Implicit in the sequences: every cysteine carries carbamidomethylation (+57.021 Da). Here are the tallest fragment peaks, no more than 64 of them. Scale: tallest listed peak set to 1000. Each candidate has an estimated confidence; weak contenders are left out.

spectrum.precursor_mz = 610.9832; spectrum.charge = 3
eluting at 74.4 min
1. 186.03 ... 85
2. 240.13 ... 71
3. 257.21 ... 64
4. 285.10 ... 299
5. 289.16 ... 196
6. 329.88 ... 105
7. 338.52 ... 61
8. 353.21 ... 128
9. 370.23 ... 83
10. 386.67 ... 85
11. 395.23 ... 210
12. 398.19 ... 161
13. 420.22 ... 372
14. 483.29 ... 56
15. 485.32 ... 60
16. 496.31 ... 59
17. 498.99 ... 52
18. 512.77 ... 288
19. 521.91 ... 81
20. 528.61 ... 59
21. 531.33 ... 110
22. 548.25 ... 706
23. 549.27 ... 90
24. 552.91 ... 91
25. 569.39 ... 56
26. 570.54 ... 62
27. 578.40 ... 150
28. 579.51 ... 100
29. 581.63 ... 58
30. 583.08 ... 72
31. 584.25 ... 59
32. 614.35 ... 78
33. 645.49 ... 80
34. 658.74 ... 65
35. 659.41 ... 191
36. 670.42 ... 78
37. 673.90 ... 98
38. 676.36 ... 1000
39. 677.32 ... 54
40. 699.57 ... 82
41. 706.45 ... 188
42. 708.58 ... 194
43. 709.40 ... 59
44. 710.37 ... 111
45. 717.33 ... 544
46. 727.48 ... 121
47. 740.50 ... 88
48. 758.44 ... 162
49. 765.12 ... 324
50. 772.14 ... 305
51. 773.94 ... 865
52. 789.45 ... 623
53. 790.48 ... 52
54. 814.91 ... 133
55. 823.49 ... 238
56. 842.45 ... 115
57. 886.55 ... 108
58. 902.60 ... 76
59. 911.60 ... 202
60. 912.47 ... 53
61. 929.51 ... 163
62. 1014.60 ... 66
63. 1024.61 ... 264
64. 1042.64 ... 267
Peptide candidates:
1. ANVISELN[Deamidated]SILQQMNR (98%)
PTMs: deamidation on N8; Molecular formula: C76H131N23O27S; Calculated monoisotopic mass: 1829.9305 Da; Precursor mass error: -1.5 ppm; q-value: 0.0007
Peak labels:
186.03  b2
257.21  a3
285.10  b3
289.16  y2
370.23  a4
395.23  y6^2+
398.19  b4
420.22  y3
485.32  b5
512.77  b10-18^2+
521.91  b10^2+
548.25  y4
549.27  y4 13C
552.91  y9^2+
569.39  b11-18^2+
578.40  b11^2+
614.35  b6
673.90  y11^2+
676.36  y5
677.32  y5 13C
706.45  b13^2+
710.37  b7-17
717.33  y12^2+
727.48  b7
765.12  y13-18^2+
772.14  b14^2+
773.94  y13^2+
789.45  y6
790.48  y6 13C
823.49  y14^2+
842.45  b8
902.60  y7
929.51  b9
1042.64  b10

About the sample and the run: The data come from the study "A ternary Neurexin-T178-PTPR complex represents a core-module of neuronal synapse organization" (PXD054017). Species in the dataset: Mus musculus and Rattus norvegicus. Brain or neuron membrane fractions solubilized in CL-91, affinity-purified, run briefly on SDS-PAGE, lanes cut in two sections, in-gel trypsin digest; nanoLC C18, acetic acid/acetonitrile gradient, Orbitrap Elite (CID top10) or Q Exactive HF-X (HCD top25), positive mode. Sample conditions: material: brain membrane fraction; genotype: NRX3 knockout; treatment: affinity purification with anti-NRX3; method: Orbitrap Elite, CID top10. The proteins had been digested by trypsin. The fragments were produced by CID. Fragment m/z values are accurate only to about 0.5.